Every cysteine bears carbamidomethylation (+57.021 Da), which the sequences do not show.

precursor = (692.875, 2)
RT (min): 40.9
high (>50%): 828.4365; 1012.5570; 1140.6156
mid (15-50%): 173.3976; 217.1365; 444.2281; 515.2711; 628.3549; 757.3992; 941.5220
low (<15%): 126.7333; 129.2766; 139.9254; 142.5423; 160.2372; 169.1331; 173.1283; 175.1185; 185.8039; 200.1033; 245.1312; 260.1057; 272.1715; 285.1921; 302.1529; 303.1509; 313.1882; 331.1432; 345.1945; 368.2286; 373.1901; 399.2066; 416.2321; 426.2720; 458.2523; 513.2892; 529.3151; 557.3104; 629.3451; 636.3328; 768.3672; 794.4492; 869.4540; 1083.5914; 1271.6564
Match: IMGAAIAQ[Deamidated]LGWPR - 99%
Explained intensity: 88% | Bond coverage: 12 of 12 | Organism: Ferrimicrobium acidiphilum | Residues whose order the peaks leave open: none
Peak annotations:
175.1185	y1
200.1033	internal GAA
217.1365	a2
245.1312	b2
260.1057	internal MGA
272.1715	y2
302.1529	b3
313.1882	internal GAAI
331.1432	internal MGAA
345.1945	a4
373.1901	b4
416.2321	a5
444.2281	b5
458.2523	y3
515.2711	y4
529.3151	a6
557.3104	b6
628.3549	b7
636.3328	y12++
757.3992	b8
828.4365	y7
941.5220	y8
1012.5570	y9
1083.5914	y10
1140.6156	y11
1271.6564	y12

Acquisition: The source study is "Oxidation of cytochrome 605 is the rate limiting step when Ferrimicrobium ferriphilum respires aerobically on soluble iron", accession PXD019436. The material is from Ferrimicrobium acidiphilum DSM 19497. Sample details: run type: fraction series; strain: DSM 19497; material: cells; fraction: basic reverse phase fraction 04. Digestion: trypsin. These are HCD spectra acquired on Orbitrap Fusion.